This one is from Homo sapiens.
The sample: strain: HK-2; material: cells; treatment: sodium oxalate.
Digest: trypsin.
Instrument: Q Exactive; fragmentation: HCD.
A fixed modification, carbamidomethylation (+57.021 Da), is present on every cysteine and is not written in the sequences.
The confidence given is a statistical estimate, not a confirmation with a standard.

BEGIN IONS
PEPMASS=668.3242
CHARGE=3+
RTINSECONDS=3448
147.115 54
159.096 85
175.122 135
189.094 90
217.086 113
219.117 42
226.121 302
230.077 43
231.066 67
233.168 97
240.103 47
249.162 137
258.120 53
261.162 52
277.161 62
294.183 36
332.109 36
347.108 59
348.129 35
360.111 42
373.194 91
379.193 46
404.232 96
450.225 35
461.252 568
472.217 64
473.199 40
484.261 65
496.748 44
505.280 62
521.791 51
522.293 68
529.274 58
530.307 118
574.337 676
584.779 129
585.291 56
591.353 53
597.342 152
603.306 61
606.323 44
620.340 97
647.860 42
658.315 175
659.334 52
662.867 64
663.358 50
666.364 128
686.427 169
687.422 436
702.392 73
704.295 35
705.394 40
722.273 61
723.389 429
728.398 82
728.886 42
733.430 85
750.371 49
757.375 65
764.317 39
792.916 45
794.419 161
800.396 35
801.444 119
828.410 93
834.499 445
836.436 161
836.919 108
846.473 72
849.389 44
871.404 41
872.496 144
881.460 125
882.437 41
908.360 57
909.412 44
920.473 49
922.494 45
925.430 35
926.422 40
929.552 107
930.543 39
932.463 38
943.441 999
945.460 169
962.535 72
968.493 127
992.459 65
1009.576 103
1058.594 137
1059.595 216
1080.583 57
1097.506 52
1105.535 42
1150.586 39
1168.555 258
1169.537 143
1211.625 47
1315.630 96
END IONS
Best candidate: GGGCSEMLMAHAVTQLANR 90%
Elemental formula: C80H135N27O27S3
Monoisotopic mass: 2001.9183 Da
Mass error: +16.2 ppm
Protein: T-complex protein 1 subunit beta (CCT2, P78371)
Measured neutral mass: 2001.951 Da
Cleavage: one end was not made by the enzyme
Order not shown by the fragments: G1-C4, E6-M7, T14-N18
Peak identities: [(175.122, "y1"), (702.392, "y6"), (801.444, "y7"), (872.496, "y8"), (505.280, "y9^2"), (1080.583, "y10"), (1211.625, "y11"), (606.323, "y11^2"), (662.867, "y12^2"), (792.916, "y14^2"), (332.109, "b4"), (849.389, "b17-17^2")]